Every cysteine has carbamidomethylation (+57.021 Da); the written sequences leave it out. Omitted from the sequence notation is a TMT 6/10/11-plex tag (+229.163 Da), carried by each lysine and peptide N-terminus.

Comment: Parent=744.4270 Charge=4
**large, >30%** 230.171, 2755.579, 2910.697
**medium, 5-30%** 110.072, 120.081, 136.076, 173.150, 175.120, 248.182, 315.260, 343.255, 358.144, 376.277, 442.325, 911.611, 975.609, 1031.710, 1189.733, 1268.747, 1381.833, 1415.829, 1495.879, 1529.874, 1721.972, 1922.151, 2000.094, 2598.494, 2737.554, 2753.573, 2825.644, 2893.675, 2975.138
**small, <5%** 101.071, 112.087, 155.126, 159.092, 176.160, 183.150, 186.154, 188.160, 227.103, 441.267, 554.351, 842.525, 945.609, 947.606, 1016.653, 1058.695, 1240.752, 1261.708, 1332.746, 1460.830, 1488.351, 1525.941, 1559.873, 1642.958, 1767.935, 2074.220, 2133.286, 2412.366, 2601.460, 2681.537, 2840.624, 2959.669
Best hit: M(ox)QLKPMEINPEMLNKVLSR
Assignment confidence: 99%
Theoretical neutral mass: 2973.6786 Da; Mass error: +0.1 ppm; Matched intensity: 37%; Cleavages seen: 9 of 18; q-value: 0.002; Organism: Homo sapiens; Neutral mass: 2973.679 Da
Labelled peaks: 175.120 (y1), 945.609 (y6), 1058.695 (y7), 1189.733 (y8), 1415.829 (y10), 1529.874 (y11), 1642.958 (y12), 2000.094 (y15), 2598.494 (y18), 975.609 (b4), 1332.746 (b7), 1559.873 (b9), 441.267 (b2-CH4SO), 554.351 (b3-CH4SO), 911.611 (b4-CH4SO), 1268.747 (b7-CH4SO), 1381.833 (b8-CH4SO), 1495.879 (b9-CH4SO), 1721.972 (b11-CH4SO), 101.071 (immonium Q), 112.087 (immonium R-NH3), 230.171 (tag ion)

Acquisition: Organism: Homo sapiens. Recorded for this sample: strain: iPSC line with NKX2-1 GFP and SFTPC tdTomato reporters; material: iPSC-derived alveolar epithelial type 2 cells; genotype: doxycycline-inducible KRAS G12D in AAVS1; extract: whole proteome; tmt mix: doxycycline vs vehicle. The protease used was trypsin. MS/MS acquired on Q Exactive HF-X. Where isotope peaks gave a fragment's charge, it was converted to its singly charged m/z.